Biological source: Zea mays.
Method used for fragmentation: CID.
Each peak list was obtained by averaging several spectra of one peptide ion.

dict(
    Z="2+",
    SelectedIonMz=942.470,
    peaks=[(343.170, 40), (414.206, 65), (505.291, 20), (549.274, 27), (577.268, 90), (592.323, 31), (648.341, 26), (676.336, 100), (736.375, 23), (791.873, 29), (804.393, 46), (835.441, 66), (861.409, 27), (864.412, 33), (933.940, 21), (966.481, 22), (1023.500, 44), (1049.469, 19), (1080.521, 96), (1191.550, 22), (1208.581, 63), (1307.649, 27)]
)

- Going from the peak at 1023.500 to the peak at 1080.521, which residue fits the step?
  Measured gap 57.021 versus residue mass 57.021: a match to glycine (G).

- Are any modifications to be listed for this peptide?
  No modification to report.

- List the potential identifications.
  GVWAYVQGGMGSVSSAISK (confident)

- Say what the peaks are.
  343.170 = b3, 414.206 = b4, 505.291 = y5, 549.274 = a5, 577.268 = b5, 592.323 = y6, 648.341 = a6, 676.336 = b6, 804.393 = b7, 835.441 = y9, 861.409 = b8, 864.412 = y17++, 933.940 = precursor-NH3++, 966.481 = y10, 1023.500 = y11, 1049.469 = b10, 1080.521 = y12, 1191.550 = y13-NH3, 1208.581 = y13, 1307.649 = y14

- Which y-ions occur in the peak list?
  y5, y6, y9, y10, y11, y12, y13, y14 and y17.

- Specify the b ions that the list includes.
  b3, b4, b5, b6, b7, b8 and b10.

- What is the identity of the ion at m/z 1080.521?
  The identity of the m/z 1080.521 peak is y12: the last 12 residues (GGMGSVSSAISK), charge 1+.

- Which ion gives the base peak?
  That peak, m/z 676.336, is b6: the first 6 residues (GVWAYV), charge 1+.